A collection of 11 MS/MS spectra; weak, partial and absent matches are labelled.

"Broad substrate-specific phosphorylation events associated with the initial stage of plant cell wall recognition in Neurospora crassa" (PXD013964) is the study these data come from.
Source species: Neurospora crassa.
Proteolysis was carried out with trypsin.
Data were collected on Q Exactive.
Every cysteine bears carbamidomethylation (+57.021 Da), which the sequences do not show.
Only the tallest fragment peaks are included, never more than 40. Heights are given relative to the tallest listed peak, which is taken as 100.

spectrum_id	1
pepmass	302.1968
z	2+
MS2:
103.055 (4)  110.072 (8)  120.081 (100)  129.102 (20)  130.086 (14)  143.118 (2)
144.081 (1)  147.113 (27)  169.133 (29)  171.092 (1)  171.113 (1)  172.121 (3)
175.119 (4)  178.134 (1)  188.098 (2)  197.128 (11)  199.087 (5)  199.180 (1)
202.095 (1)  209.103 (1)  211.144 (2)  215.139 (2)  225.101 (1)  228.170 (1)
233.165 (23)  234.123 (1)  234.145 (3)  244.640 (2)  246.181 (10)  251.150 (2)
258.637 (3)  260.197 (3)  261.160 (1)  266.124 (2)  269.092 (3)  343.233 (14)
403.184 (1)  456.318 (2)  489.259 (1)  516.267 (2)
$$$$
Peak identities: none made
Plausible peptides: not identified

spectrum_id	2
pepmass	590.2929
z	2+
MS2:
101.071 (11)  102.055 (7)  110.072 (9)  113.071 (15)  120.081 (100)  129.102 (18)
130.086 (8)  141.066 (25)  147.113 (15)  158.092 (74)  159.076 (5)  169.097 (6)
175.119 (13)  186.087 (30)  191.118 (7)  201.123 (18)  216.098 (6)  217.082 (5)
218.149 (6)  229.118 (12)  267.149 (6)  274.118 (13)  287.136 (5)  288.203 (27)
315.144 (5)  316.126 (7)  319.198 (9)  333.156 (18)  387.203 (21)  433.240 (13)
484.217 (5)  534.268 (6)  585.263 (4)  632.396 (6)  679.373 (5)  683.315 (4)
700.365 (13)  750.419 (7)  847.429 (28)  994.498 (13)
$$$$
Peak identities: none made
Plausible peptides: unassigned

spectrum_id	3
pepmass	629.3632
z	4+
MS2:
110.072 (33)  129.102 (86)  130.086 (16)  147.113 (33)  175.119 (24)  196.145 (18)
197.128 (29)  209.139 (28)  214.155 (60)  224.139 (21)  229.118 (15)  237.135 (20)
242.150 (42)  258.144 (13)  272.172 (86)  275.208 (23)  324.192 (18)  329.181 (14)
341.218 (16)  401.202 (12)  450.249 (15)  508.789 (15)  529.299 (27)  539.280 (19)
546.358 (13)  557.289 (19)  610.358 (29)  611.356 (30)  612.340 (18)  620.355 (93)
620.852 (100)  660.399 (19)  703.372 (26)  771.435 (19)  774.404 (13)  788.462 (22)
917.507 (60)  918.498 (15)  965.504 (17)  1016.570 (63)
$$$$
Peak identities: none made
Plausible peptides: unassigned

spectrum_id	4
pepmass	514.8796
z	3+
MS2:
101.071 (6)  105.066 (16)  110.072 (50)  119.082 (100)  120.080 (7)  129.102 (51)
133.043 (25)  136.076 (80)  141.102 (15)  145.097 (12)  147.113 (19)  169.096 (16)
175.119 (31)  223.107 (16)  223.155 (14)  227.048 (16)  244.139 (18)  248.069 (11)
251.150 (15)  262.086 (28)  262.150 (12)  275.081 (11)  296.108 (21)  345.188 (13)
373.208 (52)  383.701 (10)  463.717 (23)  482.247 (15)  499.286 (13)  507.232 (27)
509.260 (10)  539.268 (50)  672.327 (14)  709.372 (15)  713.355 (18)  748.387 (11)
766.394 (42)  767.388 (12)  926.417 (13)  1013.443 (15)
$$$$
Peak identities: none made
Plausible peptides: no peptide assigned

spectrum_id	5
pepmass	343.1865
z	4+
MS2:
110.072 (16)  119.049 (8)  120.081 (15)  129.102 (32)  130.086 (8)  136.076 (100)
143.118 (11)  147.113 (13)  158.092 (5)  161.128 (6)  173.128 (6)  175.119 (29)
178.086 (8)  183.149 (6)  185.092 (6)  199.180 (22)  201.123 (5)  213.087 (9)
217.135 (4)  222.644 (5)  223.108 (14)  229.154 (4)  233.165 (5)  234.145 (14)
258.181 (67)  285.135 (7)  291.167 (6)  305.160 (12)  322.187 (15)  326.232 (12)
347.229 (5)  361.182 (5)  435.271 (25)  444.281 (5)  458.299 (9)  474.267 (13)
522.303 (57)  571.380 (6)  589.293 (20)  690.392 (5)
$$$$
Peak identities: none made
Plausible peptides: no peptide assigned

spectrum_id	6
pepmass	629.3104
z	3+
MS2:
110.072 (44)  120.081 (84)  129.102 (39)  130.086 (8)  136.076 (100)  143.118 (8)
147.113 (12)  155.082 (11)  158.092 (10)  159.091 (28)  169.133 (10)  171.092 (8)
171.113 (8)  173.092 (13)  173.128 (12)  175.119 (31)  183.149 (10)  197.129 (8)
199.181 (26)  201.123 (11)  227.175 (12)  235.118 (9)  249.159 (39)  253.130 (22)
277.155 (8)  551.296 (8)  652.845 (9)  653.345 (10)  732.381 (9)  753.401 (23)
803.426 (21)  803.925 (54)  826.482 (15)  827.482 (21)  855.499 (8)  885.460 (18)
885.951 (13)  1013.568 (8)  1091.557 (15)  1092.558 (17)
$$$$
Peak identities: none made
Plausible peptides: no reliable match

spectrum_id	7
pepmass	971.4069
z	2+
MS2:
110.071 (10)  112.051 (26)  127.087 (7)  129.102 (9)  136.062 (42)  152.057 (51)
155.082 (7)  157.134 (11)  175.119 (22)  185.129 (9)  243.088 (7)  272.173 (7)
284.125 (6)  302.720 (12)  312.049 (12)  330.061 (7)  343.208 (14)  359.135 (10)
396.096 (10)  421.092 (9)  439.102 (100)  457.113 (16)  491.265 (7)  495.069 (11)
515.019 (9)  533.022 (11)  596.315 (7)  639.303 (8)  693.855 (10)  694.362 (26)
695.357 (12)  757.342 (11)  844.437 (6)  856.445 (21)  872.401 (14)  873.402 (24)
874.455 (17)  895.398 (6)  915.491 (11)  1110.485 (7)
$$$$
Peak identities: none made
Plausible peptides: none found

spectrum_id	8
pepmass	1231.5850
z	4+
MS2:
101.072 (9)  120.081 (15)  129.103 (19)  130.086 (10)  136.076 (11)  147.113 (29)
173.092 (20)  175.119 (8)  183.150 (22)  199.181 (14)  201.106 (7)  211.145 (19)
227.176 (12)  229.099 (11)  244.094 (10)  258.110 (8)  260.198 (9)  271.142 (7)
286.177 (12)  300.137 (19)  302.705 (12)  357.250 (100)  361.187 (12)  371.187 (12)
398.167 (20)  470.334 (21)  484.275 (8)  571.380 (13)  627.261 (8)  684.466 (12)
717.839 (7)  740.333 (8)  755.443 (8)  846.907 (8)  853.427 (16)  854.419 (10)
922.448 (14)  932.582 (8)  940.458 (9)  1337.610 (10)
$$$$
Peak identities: none made
Plausible peptides: no reliable match

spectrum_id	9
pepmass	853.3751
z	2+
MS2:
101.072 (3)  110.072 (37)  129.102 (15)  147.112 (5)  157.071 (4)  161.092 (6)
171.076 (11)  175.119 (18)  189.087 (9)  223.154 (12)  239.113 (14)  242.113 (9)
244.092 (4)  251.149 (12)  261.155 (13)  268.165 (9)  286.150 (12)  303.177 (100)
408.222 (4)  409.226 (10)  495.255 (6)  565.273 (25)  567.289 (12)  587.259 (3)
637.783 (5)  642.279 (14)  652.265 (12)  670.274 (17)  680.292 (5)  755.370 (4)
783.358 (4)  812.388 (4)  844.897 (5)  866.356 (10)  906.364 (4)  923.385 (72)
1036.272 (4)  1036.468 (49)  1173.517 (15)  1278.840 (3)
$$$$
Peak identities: none made
Plausible peptides: unknown

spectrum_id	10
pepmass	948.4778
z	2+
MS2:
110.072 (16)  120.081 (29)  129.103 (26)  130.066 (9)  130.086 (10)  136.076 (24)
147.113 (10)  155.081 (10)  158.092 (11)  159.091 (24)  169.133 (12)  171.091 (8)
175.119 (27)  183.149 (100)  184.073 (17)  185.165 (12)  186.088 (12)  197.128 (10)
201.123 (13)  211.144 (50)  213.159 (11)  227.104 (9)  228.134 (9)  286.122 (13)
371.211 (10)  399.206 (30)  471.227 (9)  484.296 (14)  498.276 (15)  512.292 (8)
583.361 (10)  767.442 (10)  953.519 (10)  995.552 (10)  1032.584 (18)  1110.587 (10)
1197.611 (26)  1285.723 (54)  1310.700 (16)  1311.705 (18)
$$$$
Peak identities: none made
Plausible peptides: unknown

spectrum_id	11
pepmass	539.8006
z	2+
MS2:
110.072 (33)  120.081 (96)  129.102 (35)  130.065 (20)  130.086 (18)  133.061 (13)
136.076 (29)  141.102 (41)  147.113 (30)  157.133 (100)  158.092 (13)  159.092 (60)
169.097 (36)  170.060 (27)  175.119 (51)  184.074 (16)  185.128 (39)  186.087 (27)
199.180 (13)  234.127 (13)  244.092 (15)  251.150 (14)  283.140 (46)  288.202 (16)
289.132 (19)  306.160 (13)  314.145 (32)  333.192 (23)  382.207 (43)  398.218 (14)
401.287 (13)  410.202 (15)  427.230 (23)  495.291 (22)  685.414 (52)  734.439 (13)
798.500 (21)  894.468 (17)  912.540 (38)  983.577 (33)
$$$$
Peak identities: 175.119 = y1 +R, 288.202 = y2 +L, 734.439 = y6, 894.468 = y7 +C, 185.128 = b2 +AL, 158.092 = y1-NH3, 157.133 = a2, 333.192 = internal GFK, 120.081 = F immonium
Plausible peptides: {"ALCNGFKLR": "possible"}